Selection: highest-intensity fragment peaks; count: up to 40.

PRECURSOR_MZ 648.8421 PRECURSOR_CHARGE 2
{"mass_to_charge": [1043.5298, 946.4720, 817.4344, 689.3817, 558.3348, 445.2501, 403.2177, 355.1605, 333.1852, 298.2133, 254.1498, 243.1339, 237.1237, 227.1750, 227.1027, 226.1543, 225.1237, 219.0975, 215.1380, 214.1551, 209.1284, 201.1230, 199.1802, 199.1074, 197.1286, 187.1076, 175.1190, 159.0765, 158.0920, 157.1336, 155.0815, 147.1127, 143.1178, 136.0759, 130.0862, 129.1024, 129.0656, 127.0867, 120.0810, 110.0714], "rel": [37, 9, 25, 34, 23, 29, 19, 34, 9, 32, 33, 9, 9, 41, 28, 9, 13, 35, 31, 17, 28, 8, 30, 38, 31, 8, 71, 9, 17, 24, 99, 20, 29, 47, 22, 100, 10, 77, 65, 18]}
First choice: GPVPEQMLAQAR
Certainty: 0.99
Mods: none
Molecular formula: C55H93N17O17S
Intensity explained: 41%
Cleavages seen: 8 of 11
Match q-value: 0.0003
Source protein: Tubulin epsilon and delta complex protein 1 (TEDC1, Q86SX3)
Position in protein: 121-132
Taxon: Homo sapiens
Order not shown by the fragments: G1-P2, A9-A11
Fragment ions: b2 at 155.0815; a2 at 127.0867; y1 at 175.1190; y9 at 1043.5298; y6 at 689.3817; int. PEQ at 355.1605; b3 at 254.1498; y4 at 445.2501; y7 at 817.4344; y5 at 558.3348; y1-17 at 158.0920; a3 at 226.1543; y8 at 946.4720

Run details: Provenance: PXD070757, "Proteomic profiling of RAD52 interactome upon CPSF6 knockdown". Taxonomy: Homo sapiens. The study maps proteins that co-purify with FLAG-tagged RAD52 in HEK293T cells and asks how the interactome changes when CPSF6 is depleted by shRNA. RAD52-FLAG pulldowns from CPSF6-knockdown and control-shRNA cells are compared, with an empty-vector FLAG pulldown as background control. Conditions of this sample: strain: HEK293T; material: cells; genotype: control shRNA; treatment: RAD52-FLAG bait; extract: anti-FLAG immunoprecipitation. Cleaved with trypsin. Spectra were recorded on Q Exactive using HCD fragmentation.